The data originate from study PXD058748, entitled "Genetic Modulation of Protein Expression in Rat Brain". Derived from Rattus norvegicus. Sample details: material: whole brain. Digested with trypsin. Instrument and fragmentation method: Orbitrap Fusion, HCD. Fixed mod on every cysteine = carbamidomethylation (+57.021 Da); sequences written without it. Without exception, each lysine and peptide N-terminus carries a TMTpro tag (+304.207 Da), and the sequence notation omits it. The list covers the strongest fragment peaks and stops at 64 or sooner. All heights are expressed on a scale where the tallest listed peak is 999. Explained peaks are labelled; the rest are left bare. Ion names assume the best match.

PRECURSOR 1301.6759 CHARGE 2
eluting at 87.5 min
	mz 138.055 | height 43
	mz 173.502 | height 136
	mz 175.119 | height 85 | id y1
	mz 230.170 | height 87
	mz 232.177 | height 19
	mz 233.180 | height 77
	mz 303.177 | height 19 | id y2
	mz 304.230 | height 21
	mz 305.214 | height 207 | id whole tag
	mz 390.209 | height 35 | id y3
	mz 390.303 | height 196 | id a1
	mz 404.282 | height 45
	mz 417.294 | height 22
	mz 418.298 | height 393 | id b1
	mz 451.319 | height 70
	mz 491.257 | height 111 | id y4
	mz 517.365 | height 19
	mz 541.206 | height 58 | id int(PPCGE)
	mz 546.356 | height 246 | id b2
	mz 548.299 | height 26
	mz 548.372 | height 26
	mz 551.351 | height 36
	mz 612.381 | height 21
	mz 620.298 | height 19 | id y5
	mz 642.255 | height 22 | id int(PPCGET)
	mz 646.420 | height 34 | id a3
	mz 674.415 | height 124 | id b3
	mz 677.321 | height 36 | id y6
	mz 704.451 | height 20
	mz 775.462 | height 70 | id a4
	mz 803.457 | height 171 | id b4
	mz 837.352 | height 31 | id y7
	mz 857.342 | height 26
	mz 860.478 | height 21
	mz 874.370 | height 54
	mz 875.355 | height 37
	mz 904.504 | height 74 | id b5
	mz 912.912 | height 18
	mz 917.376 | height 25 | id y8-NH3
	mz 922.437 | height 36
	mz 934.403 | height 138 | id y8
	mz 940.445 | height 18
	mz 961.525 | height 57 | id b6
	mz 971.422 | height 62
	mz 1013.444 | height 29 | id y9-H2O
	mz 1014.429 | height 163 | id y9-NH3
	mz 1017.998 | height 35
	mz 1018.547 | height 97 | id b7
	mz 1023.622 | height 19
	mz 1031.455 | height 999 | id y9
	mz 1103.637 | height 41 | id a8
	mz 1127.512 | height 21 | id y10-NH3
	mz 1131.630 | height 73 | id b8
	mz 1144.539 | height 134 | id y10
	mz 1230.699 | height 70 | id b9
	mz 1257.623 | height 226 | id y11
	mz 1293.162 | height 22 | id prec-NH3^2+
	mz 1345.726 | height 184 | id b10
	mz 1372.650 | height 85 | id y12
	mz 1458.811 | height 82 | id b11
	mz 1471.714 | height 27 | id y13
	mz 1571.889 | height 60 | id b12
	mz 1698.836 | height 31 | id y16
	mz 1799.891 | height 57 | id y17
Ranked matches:
- IQQETGGLVDILPPCGETSQR [99%]
PTMs: only the fixed ones
Molecular formula: C104[13C]7H185N29[15N]2O38S
Calculated mass: 2601.3393 Da
Error: -0.8 ppm
Matched intensity: 82%
From protein: Rho guanine nucleotide exchange factor 11 (Arhgef11, F1LQS9)
Protein positions: 258-278
Observed mass: 2601.337 Da
Residues whose order the peaks leave open: none